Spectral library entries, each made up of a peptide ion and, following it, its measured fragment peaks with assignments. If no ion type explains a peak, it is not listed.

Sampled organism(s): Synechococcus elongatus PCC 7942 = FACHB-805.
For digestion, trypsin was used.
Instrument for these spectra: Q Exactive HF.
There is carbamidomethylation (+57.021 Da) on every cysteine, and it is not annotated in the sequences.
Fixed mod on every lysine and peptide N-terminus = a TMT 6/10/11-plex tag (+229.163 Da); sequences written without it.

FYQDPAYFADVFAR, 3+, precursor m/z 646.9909
#1 peak 112.087 / 7.5 <immonium R-NH3>
#2 peak 120.081 / 67.1 <immonium F>
#3 peak 136.076 / 100.0 <immonium Y>
#4 peak 141.102 / 9.8 <internal PA-CO>
#5 peak 158.092 / 11.2 <y1-NH3>
#6 peak 169.097 / 10.6 <internal PA>
#7 peak 175.119 / 45.5 <y1>
#8 peak 185.092 / 5.8 <internal DP-CO>
#9 peak 187.071 / 4.8 <internal AD>
#10 peak 191.118 / 6.8 <internal FA-CO>
#11 peak 213.087 / 9.4 <internal DP>
#12 peak 219.113 / 7.1 <internal FA>
#13 peak 229.130 / 9.1 <y2-NH3>
#14 peak 230.170 / 38.0 <whole tag>
#15 peak 246.156 / 11.0 <y2>
#16 peak 247.144 / 5.2 <internal VF>
#17 peak 286.140 / 6.9 <internal ADV>
#18 peak 334.140 / 13.8 <internal FAD>
#19 peak 349.244 / 7.5 <a1>
#20 peak 376.198 / 9.0 <y3-NH3>
#21 peak 377.239 / 26.0 <b1>
#22 peak 393.223 / 5.8 <y3>
#23 peak 492.293 / 32.9 <y4>
#24 peak 512.307 / 4.9 <a2>
#25 peak 540.302 / 20.7 <b2>
#26 peak 607.320 / 14.9 <y5>
#27 peak 668.360 / 12.5 <b3>
#28 peak 678.357 / 22.4 <y6>
#29 peak 783.387 / 76.7 <b4>
#30 peak 825.426 / 24.7 <y7>
#31 peak 880.443 / 5.3 <b5>
#32 peak 923.483 / 10.1 <a6>
#33 peak 951.479 / 21.6 <b6>
#34 peak 988.488 / 14.1 <y8>
ID confidence: 0.99